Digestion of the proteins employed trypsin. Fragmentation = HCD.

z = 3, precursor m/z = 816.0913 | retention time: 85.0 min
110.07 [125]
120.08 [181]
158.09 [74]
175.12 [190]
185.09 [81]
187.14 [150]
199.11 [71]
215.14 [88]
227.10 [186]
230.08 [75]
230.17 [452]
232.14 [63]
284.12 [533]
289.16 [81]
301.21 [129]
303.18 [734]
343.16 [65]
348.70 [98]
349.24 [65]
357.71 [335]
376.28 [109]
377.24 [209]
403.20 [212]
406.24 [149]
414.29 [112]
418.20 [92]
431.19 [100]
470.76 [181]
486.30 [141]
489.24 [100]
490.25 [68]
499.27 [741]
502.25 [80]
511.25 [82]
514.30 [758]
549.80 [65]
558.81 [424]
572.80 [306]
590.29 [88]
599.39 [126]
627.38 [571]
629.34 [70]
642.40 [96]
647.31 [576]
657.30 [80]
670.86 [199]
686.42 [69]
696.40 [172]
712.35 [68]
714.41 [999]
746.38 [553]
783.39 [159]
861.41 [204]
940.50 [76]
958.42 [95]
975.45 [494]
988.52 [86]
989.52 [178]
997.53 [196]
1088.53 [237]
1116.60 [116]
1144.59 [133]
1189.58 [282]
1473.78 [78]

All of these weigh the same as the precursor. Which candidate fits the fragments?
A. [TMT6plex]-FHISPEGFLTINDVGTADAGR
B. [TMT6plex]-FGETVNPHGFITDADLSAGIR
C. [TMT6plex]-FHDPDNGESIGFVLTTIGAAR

Choose A, [TMT6plex]-FHISPEGFLTINDVGTADAGR.

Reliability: confident, 99%
Peak assignments: {"b4": 714.41, "b2": 514.30, "b7^2": 499.27, "y3": 303.18, "y7": 647.31, "b3": 627.38, "y8": 746.38, "internal-PEG": 284.12, "y10": 975.45, "tag ion": 230.17, "b4^2": 357.71, "b8^2": 572.80, "y12": 1189.58, "y11": 1088.53, "b1": 377.24, "y9": 861.41, "b10-18^2": 670.86, "b7": 997.53, "y1": 175.12, "internal-PE": 227.10, "b6^2": 470.76, "immonium F": 120.08, "b4-18": 696.40, "internal-LT-28": 187.14, "b5^2": 406.24, "a2": 486.30, "b8": 1144.59, "a3": 599.39, "immonium H": 110.07, "a8": 1116.60, "internal-PEGF": 431.19, "y5": 489.24, "b4-18^2": 348.70, "y10-17": 958.42, "y4": 418.20, "internal-LT": 215.14, "y6": 590.29, "internal-SP": 185.09, "b6": 940.50, "internal-ND": 230.08, "y1-17": 158.09, "internal-PE-28": 199.11, "a4": 686.42, "a1": 349.24, "internal-IND": 343.16, "y2": 232.14}